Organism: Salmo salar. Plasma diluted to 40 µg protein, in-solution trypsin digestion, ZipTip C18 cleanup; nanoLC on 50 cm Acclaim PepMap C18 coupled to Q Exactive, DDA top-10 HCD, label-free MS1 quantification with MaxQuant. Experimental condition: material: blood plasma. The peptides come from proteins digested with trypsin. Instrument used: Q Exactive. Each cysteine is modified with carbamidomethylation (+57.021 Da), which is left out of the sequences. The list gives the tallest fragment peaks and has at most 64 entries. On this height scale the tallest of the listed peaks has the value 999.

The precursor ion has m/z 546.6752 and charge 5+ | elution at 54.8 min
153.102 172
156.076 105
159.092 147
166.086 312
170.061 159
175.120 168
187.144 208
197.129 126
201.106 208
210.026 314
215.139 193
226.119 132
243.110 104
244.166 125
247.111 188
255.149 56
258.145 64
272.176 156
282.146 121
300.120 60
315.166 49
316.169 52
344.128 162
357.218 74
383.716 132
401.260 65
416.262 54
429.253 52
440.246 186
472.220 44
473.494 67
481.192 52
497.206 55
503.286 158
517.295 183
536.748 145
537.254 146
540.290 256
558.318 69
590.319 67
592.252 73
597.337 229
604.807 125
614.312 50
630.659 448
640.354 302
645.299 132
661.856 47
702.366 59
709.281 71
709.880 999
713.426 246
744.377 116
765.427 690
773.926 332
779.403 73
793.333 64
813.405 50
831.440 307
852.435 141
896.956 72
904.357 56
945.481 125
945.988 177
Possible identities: {"VM[Oxidation]YSETIPMDKPIEARPDSHIQR": 0.99}
Mods: oxidation on M2 | Precursor error: +3.1 ppm | Share of listed intensity explained: 46%
Fragment annotation: 175.120 [y1] | 187.144 [internal TI-CO] | 197.129 [internal TI-H2O] | 215.139 [internal TI] | 247.111 [b2] | 300.120 [internal PDS] | 344.128 [internal PMD] | 416.262 [y3] | 472.220 [internal PMDK] | 481.192 [internal YSET] | 497.206 [b4] | 540.290 [y9²⁺] | 604.807 [y10²⁺] | 630.659 [y16³⁺] | 640.354 [y5] | 709.281 [b6-H2O] | 709.880 [y12²⁺] | 773.926 [y13²⁺] | 831.440 [y14²⁺] | 852.435 [y7] | 896.956 [y15²⁺] | 945.481 [y16²⁺] | 945.988 [y16²⁺ 13C]